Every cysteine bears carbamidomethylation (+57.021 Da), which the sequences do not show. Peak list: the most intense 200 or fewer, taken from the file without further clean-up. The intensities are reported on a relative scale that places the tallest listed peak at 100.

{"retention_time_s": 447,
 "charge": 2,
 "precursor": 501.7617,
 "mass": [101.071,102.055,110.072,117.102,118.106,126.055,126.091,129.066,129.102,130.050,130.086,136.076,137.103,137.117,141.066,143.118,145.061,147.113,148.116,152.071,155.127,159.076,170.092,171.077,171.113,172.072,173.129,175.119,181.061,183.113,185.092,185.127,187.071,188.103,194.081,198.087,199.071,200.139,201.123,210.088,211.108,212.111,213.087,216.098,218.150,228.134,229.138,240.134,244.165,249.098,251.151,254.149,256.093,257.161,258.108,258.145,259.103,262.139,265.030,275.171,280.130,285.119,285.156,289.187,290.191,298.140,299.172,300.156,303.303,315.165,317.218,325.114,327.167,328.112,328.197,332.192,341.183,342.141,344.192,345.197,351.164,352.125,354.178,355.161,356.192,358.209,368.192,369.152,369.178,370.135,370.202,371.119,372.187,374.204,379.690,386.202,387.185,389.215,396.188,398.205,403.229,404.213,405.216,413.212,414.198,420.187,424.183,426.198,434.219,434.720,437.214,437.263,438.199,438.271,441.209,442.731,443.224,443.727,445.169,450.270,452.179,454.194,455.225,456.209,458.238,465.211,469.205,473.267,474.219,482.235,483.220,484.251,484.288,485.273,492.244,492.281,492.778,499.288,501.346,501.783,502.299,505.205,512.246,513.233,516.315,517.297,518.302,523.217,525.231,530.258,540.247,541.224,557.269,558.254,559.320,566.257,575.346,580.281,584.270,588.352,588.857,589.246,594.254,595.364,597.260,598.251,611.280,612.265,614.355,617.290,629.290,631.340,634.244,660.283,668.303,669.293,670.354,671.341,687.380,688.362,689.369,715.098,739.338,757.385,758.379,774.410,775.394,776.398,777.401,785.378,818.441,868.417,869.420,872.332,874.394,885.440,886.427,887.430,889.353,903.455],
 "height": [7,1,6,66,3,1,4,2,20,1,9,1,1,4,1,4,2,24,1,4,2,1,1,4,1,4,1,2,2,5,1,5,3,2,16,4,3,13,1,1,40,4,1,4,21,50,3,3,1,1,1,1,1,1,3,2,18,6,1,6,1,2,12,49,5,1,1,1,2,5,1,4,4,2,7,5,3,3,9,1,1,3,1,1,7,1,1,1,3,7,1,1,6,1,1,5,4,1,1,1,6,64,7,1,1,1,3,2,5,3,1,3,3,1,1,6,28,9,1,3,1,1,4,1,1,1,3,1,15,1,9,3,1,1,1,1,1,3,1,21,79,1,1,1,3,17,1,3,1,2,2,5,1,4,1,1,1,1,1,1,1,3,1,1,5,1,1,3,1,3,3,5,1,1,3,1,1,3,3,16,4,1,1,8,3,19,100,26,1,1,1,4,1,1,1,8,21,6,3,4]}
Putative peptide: VQSGNIN(deam)AAK (prob. 85%)
Neutral mass: 1001.509 Da
Fragment annotation: imm(Q) = 101.071 | y(1)-H2O+ = 129.102 | y(1)-NH3+ = 130.086 | int. SG = 145.061 | y(1)+ = 147.113 | y(1)+ 13C = 148.116 | int. N(deam)A-CO = 159.076 | int. GN = 172.072 | int. N(deam)A = 187.071 | int. QS-CO = 188.103 | int. QS-H2O = 198.087 | a(2)+ = 200.139 | y(2)-NH3+ = 201.123 | b(2)-NH3+ = 211.108 | b(2)-NH3+ 13C = 212.111 | int. QS = 216.098 | y(2)+ = 218.150 | b(2)+ = 228.134 | b(2)+ 13C = 229.138 | int. N(deam)AA = 258.108 | int. SGN = 259.103 | int. GNI = 285.156 | y(3)+ = 289.187 | y(3)+ 13C = 290.191 | b(3)-NH3+ = 298.140 | int. IN(deam)A = 300.156 | b(3)+ = 315.165 | a(4)+ = 344.192 | a(4)+ 13C = 345.197 | b(4)-H2O+ = 354.178 | b(4)-NH3+ = 355.161 | b(4)+ = 372.187 | y(8)-NH3++ = 379.690 | y(4)-H2O+ = 386.202 | y(4)-NH3+ = 387.185 | y(4)+ = 404.213 | y(4)+ 13C = 405.216 | int. NIN(deam)A = 414.198 | y(9)-H2O++ = 443.224 | y(9)-H2O++ 13C = 443.727 | b(5)-NH3+ = 469.205 | y(5)+ = 517.297 | y(5)+ 13C = 518.302 | y(6)+ = 631.340 | y(7)-NH3+ = 671.341 | y(7)+ = 688.362 | y(7)+ 13C = 689.369 | y(8)-H2O+ = 757.385 | y(8)+ = 775.394 | y(8)+ 13C = 776.398 | y(8)+ 13C2 = 777.401 | b(8)+ = 785.378 | y(9)-H2O+ = 885.440 | y(9)-NH3+ = 886.427 | y(9)-NH3+ 13C = 887.430 | y(9)+ = 903.455

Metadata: The sample was sourced from Homo sapiens. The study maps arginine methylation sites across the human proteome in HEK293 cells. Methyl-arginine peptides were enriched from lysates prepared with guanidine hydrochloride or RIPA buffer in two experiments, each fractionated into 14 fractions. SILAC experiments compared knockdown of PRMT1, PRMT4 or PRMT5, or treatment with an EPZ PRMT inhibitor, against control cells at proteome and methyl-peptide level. Conditions of this sample: strain: HEK293; material: cells; extract: total proteome; method: SILAC labelling; fraction: 03. Digestion: trypsin. Fragmentation by HCD.